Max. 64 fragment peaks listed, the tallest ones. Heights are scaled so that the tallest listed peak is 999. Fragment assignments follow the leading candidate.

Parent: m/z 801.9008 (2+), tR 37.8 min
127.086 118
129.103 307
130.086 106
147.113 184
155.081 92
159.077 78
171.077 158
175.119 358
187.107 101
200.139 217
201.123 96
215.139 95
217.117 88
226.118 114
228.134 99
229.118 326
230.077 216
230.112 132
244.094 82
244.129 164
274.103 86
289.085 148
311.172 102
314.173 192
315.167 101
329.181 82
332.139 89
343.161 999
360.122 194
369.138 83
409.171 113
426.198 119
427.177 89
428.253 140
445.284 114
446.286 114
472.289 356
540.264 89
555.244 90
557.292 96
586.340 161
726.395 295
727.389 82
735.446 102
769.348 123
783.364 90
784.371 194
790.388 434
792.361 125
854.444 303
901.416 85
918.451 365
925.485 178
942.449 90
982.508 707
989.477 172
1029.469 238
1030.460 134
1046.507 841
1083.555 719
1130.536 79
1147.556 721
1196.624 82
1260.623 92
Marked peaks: none made
Interpretation: no peptide assigned
Neutral mass: 1601.787 Da

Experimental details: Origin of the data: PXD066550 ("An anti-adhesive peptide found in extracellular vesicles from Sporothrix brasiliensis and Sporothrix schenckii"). Sample origin: Sporothrix sp. Enzyme used for proteolysis: trypsin. The mass spectrometer used was Orbitrap Exploris 480, with HCD as the fragmentation method.